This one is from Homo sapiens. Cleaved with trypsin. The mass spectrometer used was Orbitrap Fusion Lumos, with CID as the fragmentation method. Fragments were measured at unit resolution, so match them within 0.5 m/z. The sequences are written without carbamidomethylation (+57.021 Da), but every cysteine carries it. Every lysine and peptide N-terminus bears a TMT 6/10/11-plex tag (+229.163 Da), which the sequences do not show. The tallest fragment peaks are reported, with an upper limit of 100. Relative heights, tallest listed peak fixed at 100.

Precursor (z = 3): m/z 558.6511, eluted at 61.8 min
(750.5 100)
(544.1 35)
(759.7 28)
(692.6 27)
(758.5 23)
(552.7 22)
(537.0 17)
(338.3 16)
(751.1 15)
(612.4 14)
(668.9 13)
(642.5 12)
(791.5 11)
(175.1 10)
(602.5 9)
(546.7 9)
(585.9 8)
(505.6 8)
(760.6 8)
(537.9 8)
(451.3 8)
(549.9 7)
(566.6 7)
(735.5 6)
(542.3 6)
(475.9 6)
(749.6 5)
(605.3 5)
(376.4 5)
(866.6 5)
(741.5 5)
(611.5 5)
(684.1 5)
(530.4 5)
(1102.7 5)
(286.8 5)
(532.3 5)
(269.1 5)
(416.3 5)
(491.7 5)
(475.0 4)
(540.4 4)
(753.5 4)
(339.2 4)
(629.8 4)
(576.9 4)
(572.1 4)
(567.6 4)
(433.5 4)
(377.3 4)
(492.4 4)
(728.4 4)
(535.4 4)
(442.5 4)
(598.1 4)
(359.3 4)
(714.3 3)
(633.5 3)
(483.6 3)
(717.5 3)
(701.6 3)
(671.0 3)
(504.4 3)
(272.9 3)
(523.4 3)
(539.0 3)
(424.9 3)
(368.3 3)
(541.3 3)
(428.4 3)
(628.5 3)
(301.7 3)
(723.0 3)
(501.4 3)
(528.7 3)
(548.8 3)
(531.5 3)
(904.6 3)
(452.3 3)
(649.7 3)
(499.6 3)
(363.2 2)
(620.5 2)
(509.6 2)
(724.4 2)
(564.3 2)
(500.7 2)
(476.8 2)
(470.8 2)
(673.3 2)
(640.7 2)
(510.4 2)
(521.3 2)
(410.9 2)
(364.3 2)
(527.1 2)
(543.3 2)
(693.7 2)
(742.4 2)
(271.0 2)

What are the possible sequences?
GERPTLVSTLTDR
Match probability: 0.99

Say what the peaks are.
ion	m/z
y1	175.1
b2	416.3
y4	504.4
a3	544.1
prec-H2O+++	552.7
b9++	585.9
y5	605.3
b10++	642.5
y6 or b11++	692.6
b12++	750.5
y7	791.5
y8	904.6
y10	1102.7

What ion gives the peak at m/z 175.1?
It is y1 at m/z 175.1: the last residue (R), charge 1+.